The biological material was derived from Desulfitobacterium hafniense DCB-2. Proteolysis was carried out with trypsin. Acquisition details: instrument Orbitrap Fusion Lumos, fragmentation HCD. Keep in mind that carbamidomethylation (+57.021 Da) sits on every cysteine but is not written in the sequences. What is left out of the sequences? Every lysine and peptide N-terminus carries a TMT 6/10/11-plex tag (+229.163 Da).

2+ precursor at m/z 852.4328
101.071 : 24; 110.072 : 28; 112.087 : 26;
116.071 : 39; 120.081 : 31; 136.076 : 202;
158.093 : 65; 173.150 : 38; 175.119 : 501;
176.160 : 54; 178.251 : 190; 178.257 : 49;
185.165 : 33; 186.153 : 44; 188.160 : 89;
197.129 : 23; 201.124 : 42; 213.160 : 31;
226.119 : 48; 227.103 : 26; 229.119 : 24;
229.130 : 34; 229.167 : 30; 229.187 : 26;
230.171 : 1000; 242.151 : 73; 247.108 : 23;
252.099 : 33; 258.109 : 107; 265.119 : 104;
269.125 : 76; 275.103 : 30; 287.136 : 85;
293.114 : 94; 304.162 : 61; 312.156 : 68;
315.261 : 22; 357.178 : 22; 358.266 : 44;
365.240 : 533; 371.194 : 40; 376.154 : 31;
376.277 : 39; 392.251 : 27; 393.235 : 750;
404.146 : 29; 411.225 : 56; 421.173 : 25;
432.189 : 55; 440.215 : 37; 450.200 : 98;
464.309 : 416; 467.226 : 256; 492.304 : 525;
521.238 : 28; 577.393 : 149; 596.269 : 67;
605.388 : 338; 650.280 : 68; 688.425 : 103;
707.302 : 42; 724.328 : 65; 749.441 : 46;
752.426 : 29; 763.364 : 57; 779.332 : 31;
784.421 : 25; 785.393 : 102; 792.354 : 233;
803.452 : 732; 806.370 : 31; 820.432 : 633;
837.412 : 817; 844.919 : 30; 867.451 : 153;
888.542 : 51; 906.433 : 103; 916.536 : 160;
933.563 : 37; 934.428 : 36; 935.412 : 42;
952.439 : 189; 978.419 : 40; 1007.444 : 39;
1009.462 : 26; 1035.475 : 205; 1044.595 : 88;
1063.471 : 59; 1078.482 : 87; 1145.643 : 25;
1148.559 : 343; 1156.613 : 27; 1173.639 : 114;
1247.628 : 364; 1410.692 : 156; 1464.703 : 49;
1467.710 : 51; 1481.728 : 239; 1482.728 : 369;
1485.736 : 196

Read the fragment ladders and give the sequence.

Precursor (2+) at m/z 852.4328: neutral mass 1702.851 Da.

Reading the y ions from the C-terminus, with water plus a proton (19.018) as the start:
y1 175.119: +156.101 = R
y2 304.162: +129.043 = E
y3 467.226: +163.064 = Y
y4 596.269: +129.043 = E
y5 724.328: +128.059 = Q
y6 837.412: +113.084 = L/I
y7 952.439: +115.027 = D
Subtract the last y ion from the whole peptide (MH+): 751.42 = a gap that this step does not resolve

The b ladder begins at 1.007 (a proton) and is read from the N-terminus:
b1 393.235: +392.228 = Y with the terminal +229.16
b2 492.304: +99.069 = V
b3 605.388: +113.084 = L/I
b4 752.426: +147.038 = M(+15.99)
b5 867.451: +115.025 = D

The peptide that matches is YVLM[Oxidation]DIQEYER, with a calculated mass of 1702.844 Da. Caveat: nothing in these steps tells L from I.

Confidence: very strong, 99%
What each peak is:
230.171	whole tag
837.412	y6
393.235	b1
803.452	b5-CH4SO
820.432	precursor-CH4SO²⁺
365.240	a1
492.304	b2
175.119	y1
464.309	a2
1247.628	y10-CH4SO
1148.559	y9-CH4SO
605.388	b3
467.226	y3
1035.475	y8-CH4SO
136.076	imm Y
952.439	y7
916.536	b6-CH4SO
867.451	b5
577.393	a3
1173.639	b8-CH4SO
258.109	internal QE
265.119	internal EY-CO
688.425	b4-CH4SO
450.200	y3-NH3
293.114	internal EY
1044.595	b7-CH4SO
287.136	y2-NH3
242.151	internal IQ
596.269	y4
158.093	y1-NH3
724.328	y5
304.162	y2
707.302	y5-NH3
935.412	y7-NH3
201.124	internal DI-CO
371.194	internal IQE
934.428	y7-H2O
185.165	internal VL-CO
213.160	internal VL
376.154	internal LM[Oxidation]D
275.103	internal EY-H2O
752.426	b4
112.087	imm R-NH3
421.173	internal QEY
229.119	internal DI
101.071	imm Q
357.178	internal DIQ